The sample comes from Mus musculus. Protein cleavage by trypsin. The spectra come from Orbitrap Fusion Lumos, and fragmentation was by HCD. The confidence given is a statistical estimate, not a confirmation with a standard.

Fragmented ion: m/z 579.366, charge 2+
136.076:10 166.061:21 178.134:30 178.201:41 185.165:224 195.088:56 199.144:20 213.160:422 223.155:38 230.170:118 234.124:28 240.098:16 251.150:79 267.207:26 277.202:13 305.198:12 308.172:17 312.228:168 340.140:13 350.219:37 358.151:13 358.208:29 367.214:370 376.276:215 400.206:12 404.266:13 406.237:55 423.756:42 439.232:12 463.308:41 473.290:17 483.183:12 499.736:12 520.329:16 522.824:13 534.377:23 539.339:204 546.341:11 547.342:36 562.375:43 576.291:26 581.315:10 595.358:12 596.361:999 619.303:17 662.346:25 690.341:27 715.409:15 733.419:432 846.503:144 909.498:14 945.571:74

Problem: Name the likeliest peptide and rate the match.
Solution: IVVLHGYK[+229.1629], probability 99%

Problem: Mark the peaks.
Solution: 376.276 [y1 +K[+229.1629]], 539.339 [y2 +Y], 596.361 [y3 +G], 733.419 [y4 +H], 367.214 [y4 2+], 846.503 [y5 +L], 423.756 [y5 2+], 945.571 [y6 +V], 473.290 [y6 2+], 522.824 [y7 2+ +V], 213.160 [b2 +IV], 312.228 [b3 +V], 562.375 [b5 +LH], 715.409 [y4-H2O], 185.165 [a2], 534.377 [a5], 195.088 [int(HG)], 199.144 [int(VV)], 223.155 [int(LH-CO)], 251.150 [int(LH)], 308.172 [int(LHG)], 350.219 [int(VLH)], 358.151 [int(HGY)], 136.076 [immonium Y], 230.170 [tag ion]